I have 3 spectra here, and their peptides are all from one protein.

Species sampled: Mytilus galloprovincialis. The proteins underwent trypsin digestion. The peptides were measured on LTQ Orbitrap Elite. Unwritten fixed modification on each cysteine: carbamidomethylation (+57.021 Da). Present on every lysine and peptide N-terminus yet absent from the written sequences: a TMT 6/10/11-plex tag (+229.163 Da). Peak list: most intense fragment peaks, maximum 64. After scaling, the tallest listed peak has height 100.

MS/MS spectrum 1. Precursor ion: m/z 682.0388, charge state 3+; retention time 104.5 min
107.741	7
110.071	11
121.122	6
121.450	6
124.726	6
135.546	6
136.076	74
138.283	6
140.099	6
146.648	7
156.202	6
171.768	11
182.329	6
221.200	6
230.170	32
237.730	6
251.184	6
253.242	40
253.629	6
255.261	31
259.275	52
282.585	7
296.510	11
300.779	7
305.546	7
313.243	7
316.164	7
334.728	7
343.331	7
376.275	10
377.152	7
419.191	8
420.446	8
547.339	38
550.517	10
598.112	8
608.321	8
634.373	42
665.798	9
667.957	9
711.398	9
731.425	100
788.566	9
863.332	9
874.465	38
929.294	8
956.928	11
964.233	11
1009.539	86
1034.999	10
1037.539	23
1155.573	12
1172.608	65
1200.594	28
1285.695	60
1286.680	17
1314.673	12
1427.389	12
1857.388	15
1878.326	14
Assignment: RWTGSGYYLPSGNK (high)
Assignments:
731.425 y(5)
1009.539 a(7)
136.076 imm Y
1172.608 a(8)
634.373 y(4)
547.339 y(3)
874.465 b(6)
230.170 tag ion
1200.594 b(8)
1037.539 b(7)
1314.673 y(10)
376.275 y(1)

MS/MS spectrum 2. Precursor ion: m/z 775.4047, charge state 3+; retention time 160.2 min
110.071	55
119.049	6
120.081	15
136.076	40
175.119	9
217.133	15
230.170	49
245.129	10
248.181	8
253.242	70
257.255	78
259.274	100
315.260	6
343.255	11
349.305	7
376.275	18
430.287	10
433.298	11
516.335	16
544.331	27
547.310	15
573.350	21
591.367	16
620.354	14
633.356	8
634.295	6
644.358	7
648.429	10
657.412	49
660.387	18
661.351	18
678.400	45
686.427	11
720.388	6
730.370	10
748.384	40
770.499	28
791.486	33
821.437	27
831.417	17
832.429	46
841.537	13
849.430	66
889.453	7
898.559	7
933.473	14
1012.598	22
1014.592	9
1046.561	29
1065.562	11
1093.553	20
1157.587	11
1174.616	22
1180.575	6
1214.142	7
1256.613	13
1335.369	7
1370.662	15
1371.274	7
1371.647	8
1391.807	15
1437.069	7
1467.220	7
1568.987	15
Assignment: GPYNSTPFYNYLSGTGK (high)
Assignments:
849.430 b(6)
230.170 tag ion
832.429 y(13)^2+
678.400 y(5)
748.384 b(5)
136.076 imm Y
791.486 y(6)
821.437 a(6)
573.350 y(4)-H2O
1093.553 b(8)
376.275 y(1)
661.351 b(4)
660.387 y(5)-H2O
831.417 b(6)-H2O
591.367 y(4)
516.335 y(3)-H2O
1370.662 b(10)
547.310 b(3)
120.081 imm F
1256.613 b(9)
1065.562 a(8)
433.298 y(2)
730.370 b(5)-H2O
633.356 a(4)
889.453 y(14)^2+
720.388 a(5)
Likely also present: SINLLAGNHQITPDQIFGR, 3+, precursor 775.10. Ions: y(1) 175.119, b(2) 430.287, b(3) 544.331, y(5) 620.354, b(4) 657.412, b(5) 770.499, b(6) 841.537, b(7) 898.559, b(8) 1012.598, y(9) 1046.561, y(10) 1174.616

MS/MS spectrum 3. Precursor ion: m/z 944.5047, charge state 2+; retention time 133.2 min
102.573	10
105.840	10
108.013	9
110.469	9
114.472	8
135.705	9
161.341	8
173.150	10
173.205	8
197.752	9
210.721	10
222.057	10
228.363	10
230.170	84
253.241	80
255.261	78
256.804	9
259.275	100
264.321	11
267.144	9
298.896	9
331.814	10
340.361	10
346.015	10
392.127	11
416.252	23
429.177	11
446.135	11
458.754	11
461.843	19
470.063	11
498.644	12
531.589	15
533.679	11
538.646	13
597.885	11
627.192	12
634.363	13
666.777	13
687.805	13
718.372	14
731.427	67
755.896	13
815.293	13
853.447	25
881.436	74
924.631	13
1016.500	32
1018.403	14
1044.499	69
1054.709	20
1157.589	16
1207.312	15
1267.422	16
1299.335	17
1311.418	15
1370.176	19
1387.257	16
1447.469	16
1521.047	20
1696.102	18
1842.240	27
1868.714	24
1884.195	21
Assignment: WTGSGYYLPSGNK (high)
Assignments:
230.170 tag ion
881.436 b(6)
1044.499 b(7)
731.427 y(5)
1016.500 a(7)
853.447 a(6)
416.252 b(1)
1157.589 b(8)
718.372 b(5)
634.363 y(4)

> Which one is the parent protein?
Uncharacterized protein (MGAL_10B034925, A0A8B6FB62).

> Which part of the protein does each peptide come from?
GPYNSTPFYNYLSGTGK (18-34), RWTGSGYYLPSGNK (121-134), WTGSGYYLPSGNK (122-134).

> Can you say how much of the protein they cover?
They cover 31 of 171 residues (18%).